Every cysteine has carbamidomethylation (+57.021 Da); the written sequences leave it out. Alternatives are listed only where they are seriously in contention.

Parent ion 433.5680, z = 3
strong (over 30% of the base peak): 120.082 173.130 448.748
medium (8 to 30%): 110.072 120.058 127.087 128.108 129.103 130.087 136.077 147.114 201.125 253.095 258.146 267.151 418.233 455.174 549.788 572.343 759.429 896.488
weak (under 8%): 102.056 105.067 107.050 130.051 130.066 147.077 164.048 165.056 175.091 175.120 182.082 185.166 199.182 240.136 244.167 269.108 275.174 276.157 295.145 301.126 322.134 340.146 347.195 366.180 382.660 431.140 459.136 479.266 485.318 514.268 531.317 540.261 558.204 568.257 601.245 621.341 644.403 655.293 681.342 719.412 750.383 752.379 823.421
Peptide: SIAMHDIIAAEK (confidence 99%)
Mods: none; Elemental formula: C56H95N15O18S; Monoisotopic mass: 1297.6700 Da; Intensity explained: 61%; Bond coverage: 10 of 11; Protein's organism: Homo sapiens; Order taken from the database: S1-I2
Ions assigned: 102.056 = imm E, 110.072 = imm H, 129.103 = y1-H2O, 130.087 = y1-NH3, 147.114 = y1, 173.130 = a2, 201.125 = b2, 244.167 = a3, 253.095 = internal HD, 258.146 = y2-H2O, 269.108 = internal MH, 276.157 = y2, 340.146 = internal AMH, 347.195 = y3, 366.180 = internal HDI, 418.233 = y4, 448.748 = y8++, 455.174 = internal AMHD, 479.266 = internal HDII, 514.268 = y9++, 531.317 = y5, 540.261 = b5, 549.788 = y10++, 644.403 = y6, 655.293 = b6, 759.429 = y7, 896.488 = y8

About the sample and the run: Taxonomy: Homo sapiens. Precursors were fragmented using HCD.